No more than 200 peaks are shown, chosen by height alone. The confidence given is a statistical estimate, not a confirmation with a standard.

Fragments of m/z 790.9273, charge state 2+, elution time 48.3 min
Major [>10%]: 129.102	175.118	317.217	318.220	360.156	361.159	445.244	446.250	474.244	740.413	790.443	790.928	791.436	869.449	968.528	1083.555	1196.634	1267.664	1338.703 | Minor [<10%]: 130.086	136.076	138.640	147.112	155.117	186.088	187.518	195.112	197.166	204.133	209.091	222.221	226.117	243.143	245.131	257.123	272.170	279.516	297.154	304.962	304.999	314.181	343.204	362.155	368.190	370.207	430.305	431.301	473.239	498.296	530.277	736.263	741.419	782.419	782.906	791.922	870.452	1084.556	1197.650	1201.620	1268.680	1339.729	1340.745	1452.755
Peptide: KNAALDVEPIHAFR 99%
Molecular formula: C71H113N21O20 | Calculated mass: 1579.8471 Da | Precursor mass error: -4.4 ppm | Bond coverage: 10 of 13 | Protein: Striatin-4 (Strn4, P58404) | Protein positions: 482-495 | Order not shown by the fragments: P9-I10, H11-F13
Fragment annotation:
* 175.12 = y1
* 186.09 = internal NA
* 226.12 = b2-17
* 243.14 = b2
* 257.12 = internal NAA
* 297.15 = b3-17
* 314.18 = b3
* 368.19 = b4-17
* 370.21 = internal NAAL
* 498.30 = b5
* 530.28 = y4
* 740.41 = y6
* 741.42 = y6 M+1
* 782.42 = parent-17^2+
* 790.93 = parent^2+
* 791.44 = parent^2+ M+1
* 869.45 = y7
* 870.45 = y7 M+1
* 968.53 = y8
* 1083.56 = y9
* 1084.56 = y9 M+1
* 1196.63 = y10
* 1267.66 = y11
* 1338.70 = y12
* 1452.76 = y13

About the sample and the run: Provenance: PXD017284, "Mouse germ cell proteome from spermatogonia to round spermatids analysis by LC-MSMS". The biological source of the sample is Mus musculus. Sample details: material: male germ cells; fraction: fraction 3. The proteins had been digested by trypsin. Recorded with HCD fragmentation (instrument: Q Exactive HF).